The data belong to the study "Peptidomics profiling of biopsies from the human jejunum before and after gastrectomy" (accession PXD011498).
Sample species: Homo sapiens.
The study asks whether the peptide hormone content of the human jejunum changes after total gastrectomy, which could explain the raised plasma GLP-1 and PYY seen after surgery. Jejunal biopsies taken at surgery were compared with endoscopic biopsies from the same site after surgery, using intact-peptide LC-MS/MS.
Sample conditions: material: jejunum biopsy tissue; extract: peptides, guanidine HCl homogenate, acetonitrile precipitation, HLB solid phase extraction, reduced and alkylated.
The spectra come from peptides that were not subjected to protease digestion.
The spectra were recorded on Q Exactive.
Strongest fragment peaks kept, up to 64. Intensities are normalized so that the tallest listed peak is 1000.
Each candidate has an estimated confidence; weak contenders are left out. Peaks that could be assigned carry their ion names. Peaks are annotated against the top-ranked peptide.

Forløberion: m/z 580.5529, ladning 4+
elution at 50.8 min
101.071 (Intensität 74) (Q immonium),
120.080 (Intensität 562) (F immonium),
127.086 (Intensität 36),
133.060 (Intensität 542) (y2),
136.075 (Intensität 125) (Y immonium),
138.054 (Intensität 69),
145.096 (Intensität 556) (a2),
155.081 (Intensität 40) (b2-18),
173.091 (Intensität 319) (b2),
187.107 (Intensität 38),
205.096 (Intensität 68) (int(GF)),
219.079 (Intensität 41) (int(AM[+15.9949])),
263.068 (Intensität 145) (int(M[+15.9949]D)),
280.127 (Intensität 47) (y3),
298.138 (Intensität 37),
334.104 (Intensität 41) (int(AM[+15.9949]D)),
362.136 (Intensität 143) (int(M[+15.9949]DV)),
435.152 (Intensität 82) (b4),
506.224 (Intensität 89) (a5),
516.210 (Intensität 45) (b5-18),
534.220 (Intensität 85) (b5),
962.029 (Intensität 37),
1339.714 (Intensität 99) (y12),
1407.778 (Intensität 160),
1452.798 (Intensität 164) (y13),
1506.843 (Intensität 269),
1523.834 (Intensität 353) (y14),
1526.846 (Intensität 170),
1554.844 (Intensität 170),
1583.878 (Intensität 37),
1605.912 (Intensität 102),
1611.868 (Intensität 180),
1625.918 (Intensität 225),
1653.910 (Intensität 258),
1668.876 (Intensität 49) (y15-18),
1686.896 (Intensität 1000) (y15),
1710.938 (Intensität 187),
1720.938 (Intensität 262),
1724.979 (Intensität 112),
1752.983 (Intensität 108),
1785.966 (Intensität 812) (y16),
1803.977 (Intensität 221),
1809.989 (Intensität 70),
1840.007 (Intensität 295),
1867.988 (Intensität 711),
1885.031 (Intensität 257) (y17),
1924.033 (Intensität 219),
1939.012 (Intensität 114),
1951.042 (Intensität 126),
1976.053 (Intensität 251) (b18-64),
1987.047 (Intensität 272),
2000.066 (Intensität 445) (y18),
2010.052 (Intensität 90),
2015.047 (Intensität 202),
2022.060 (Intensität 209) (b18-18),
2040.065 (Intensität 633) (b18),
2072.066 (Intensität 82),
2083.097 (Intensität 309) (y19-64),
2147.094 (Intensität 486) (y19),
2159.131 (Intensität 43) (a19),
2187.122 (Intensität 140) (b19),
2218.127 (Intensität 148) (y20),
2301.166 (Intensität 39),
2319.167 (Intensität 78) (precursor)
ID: TAM[+15.9949]DVVYALKRQGRTLYGFGG
Posterior probability: 0.99
Alternatives: none
Chemical formula: C103H163N29O30S | Matched intensity: 63% | Bonds covered: 11 of 20 | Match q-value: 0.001 | Protein's organism: Homo sapiens | Order not shown by the fragments: K10-G18